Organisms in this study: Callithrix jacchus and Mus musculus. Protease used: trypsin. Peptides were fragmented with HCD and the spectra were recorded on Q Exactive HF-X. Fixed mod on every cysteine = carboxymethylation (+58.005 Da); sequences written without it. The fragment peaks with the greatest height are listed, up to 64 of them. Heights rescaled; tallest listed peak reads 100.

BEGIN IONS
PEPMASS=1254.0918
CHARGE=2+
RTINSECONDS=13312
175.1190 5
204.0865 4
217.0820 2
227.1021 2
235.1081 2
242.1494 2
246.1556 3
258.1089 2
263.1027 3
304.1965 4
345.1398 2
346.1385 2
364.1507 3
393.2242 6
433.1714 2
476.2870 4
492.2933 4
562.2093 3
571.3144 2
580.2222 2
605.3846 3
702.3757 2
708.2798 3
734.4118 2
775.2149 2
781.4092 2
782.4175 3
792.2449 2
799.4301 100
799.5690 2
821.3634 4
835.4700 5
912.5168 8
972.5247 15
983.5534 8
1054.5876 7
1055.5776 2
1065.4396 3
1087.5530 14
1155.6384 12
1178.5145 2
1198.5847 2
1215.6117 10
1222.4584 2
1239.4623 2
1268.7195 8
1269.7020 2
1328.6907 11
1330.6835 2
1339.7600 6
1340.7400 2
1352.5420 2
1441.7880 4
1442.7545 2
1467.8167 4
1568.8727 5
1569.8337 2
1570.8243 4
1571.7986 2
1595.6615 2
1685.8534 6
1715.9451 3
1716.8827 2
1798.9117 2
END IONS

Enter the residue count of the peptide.
Peptide length = 23 residues.

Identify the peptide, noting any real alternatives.
ANCSDNEFTQALTAAIPPESLTR
Confidence: confident
Next best: none in contention

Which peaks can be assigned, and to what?
y1 at 175.1190, internal-ES at 217.0820, internal-PE at 227.1021, y4 at 476.2870, y6 at 702.3757, y14++ at 734.4118, b7-NH3 at 775.2149, b7 at 792.2449, y7 at 799.4301, y8 at 912.5168, y9 at 983.5534, y10 at 1054.5876, y11 at 1155.6384, b11 at 1239.4623, y12 at 1268.7195, y13 at 1339.7600, b12 at 1352.5420, y14 at 1467.8167, y15 at 1568.8727, b15 at 1595.6615, y16 at 1715.9451

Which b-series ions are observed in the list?
b7, b11, b12 and b15.